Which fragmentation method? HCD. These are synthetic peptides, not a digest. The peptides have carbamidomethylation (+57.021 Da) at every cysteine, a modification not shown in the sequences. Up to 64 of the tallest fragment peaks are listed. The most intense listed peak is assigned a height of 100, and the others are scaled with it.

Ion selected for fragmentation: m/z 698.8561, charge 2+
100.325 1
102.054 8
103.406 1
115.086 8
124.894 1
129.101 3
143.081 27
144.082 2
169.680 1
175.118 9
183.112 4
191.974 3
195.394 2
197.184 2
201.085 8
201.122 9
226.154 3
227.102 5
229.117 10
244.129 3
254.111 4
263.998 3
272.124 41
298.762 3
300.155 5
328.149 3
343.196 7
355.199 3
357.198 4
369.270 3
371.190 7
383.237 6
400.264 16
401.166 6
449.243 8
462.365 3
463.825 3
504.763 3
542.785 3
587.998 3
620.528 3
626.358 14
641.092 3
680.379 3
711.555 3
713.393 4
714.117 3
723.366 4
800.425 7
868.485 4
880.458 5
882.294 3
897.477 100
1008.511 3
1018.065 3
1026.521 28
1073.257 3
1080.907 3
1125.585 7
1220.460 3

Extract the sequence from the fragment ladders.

Precursor record: m/z 698.8561 | charge 2+ | neutral mass 1395.698 Da.

Reading the y ions from the C-terminus, with water plus a proton (19.018) as the start:
y1 175.118: +156.100 = R
y3 400.264: +225.146 = a gap (could be K + P, in either order)
y5 626.358: +226.094 = a gap (could be E + P, in either order)
y6 713.393: +87.035 = S
y7 800.425: +87.032 = S
y8 897.477: +97.052 = P
y9 1026.521: +129.044 = E
y10 1125.585: +99.064 = V
From: last y ion; to: whole peptide (MH+); difference: 271.12 = a gap (could be D + R, in either order)

Beginning at a proton (1.007), read the b ions from the N-terminus:
b2 143.081: +142.074 = maybe A + A
b3 272.124: +129.043 = E
b4 371.190: +99.066 = V

Together the steps give [142.074]EVEPSS[226.094][225.146]R, with each open stretch written as its mass.

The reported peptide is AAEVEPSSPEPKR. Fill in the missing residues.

AA weighs 142.074, for the gap of 142.074.
PE weighs 226.095, for the gap of 226.094.
PK weighs 225.148, for the gap of 225.146.
Whole peptide: calculated 1395.699 Da, measured 1395.698.

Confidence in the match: 0.99
What each peak is: 175.118 [y1+]; 400.264 [y3+]; 626.358 [y5+]; 713.393 [y6+]; 357.198 [y6++]; 800.425 [y7+]; 897.477 [y8+]; 449.243 [y8++]; 1026.521 [y9+]; 1125.585 [y10+]; 143.081 [b2+]; 272.124 [b3+]; 371.190 [b4+]; 383.237 [y3-NH3+]; 880.458 [y8-NH3+]; 1008.511 [y9-H2O+]; 504.763 [y9-H2O++]; 254.111 [b3-H2O+]; 115.086 [a2+]; 244.129 [a3+]; 343.196 [a4+]; 201.085 [int(AE)]; 201.122 [int(EV-CO)]; 226.154 [int(PK)]; 227.102 [int(EP)]; 229.117 [int(EV)]; 300.155 [int(AEV)]; 355.199 [int(EPK)]; 401.166 [int(EPSS)]; 102.054 [E immonium]